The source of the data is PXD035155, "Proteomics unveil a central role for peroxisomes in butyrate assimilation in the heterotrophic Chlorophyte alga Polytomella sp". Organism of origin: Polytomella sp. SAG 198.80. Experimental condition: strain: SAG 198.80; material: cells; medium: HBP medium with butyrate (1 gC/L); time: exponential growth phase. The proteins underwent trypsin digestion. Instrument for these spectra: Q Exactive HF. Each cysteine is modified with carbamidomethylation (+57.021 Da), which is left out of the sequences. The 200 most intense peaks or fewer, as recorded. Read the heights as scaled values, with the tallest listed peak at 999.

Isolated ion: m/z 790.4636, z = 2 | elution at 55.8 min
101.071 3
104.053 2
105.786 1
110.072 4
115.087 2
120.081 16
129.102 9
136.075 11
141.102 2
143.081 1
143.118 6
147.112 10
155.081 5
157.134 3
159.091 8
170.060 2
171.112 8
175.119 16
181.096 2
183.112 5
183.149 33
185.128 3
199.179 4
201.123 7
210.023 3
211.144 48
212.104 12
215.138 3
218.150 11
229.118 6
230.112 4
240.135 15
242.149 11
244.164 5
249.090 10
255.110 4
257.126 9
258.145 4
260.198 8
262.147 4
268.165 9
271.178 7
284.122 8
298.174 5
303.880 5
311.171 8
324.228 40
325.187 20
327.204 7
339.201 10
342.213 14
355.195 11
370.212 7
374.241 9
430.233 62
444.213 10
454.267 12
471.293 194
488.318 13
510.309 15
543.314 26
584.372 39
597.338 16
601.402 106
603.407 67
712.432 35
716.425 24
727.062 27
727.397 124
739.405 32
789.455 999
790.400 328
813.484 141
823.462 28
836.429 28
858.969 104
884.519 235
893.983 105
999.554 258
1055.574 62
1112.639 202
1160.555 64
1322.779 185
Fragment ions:
* 147.112 = y1 +K
* 260.198 = y2 +I
* 374.241 = y3 +N
* 471.293 = y4 +P
* 584.372 = y5 +L
* 712.432 = y6 +Q
* 813.484 = y7 +T
* 999.554 = y8 +W
* 1112.639 = y9 +L
* 1322.779 = y11 +PL
* 258.145 = b3 +GSI
* 355.195 = b4 +P
* 129.102 = y1-18
* 454.267 = y4-17
* 240.135 = b3-18
* 327.204 = a4
* 183.112 = SI-18 internal
* 183.149 = IP-28 internal
* 201.123 = SI internal
* 211.144 = IP internal
* 212.104 = PN internal
* 230.112 = TQ internal
* 242.149 = QL internal
* 298.174 = SIP internal
* 324.228 = IPL internal
* 325.187 = LPN internal
* 339.201 = QLP internal
* 510.309 = PLLW internal
* 101.071 = Q immonium
* 159.091 = W immonium
Proposed peptide: GSIPLLWTQLPNIK, 99%
Monoisotopic mass: 1578.9134 Da; Precursor error: -0.5 ppm; Cleavages seen: 11 of 13; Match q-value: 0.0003; Protein match: SAC domain-containing protein (PPAR00522_LOCUS1288, A0A7S0URE1); Residues: 259-272; Measured neutral mass: 1578.913 Da